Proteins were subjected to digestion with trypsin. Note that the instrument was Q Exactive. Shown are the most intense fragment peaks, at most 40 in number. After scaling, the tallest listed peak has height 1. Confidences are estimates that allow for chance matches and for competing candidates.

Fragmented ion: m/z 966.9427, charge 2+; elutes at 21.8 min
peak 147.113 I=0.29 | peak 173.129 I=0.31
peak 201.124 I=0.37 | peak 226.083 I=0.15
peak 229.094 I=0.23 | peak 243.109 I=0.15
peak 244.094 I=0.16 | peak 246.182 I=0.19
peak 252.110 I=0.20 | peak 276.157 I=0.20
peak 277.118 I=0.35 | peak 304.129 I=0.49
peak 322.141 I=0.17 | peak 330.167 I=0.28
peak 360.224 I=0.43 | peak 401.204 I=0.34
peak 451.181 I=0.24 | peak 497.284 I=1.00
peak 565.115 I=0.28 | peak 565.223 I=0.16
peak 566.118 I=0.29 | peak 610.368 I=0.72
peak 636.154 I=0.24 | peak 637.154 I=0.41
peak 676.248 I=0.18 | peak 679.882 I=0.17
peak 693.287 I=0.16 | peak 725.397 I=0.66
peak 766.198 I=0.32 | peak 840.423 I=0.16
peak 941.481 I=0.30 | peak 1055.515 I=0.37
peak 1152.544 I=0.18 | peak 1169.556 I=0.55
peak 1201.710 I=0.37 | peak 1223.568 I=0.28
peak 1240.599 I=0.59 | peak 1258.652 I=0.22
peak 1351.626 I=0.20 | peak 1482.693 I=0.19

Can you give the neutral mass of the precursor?
The calculation (m/z − 1.00728) × 2 returns 1931.871 Da.

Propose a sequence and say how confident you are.
SSFENQANNTDN[Deamidated]IHNVK, 0.99

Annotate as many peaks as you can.
y1 at 147.113, y2 at 246.182, y3 at 360.224, y4 at 497.284, y5 at 610.368, y6 at 725.397, y7 at 840.423, y8 at 941.481, y9 at 1055.515, y10 at 1169.556, y11 at 1240.599, y13 at 1482.693, b3 at 322.141, b4 at 451.181, b5 at 565.223, b6 at 693.287, y10-17 at 1152.544, y11-17 at 1223.568, y12-17 at 1351.626, b3-18 at 304.129, b6-17 at 676.248, int EN-18 at 226.083, int NN at 229.094, int NQ at 243.109, int EN at 244.094, int HN at 252.110, int FE at 277.118

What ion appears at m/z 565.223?
You are looking at b5 at m/z 565.223, which corresponds to the first 5 residues (SSFEN), charge 1+.

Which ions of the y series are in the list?
y1, y2, y3, y4, y5, y6, y7, y8, y9, y10, y11 and y13.

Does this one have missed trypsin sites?
There are none.